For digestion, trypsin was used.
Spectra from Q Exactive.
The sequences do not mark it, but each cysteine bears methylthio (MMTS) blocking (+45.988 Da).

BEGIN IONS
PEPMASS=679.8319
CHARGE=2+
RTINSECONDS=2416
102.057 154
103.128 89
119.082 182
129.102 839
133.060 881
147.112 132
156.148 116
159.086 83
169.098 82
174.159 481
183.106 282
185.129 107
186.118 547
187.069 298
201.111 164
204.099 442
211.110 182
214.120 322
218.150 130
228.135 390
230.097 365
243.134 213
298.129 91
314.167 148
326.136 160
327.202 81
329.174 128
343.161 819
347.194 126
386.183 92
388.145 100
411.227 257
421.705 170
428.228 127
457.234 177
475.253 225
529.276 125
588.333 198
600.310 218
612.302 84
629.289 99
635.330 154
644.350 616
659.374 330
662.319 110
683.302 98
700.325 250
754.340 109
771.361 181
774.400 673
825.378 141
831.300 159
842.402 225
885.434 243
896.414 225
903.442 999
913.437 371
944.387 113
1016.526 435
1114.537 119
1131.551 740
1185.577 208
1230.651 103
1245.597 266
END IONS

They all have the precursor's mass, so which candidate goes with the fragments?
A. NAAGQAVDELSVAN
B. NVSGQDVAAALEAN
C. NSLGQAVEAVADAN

Choose B, NVSGQDVAAALEAN.

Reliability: confident
Peaks accounted for: 133.060 [y(1)], 187.069 [y(2)-17], 204.099 [y(2)], 214.120 [b(2)], 327.202 [AAAL internal], 343.161 [QDV internal], 388.145 [SGQD internal], 683.302 [b(7)-17], 700.325 [b(7)], 754.340 [b(8)-17], 771.361 [b(8)], 825.378 [b(9)-17], 842.402 [b(9)], 896.414 [b(10)-17], 913.437 [b(10)]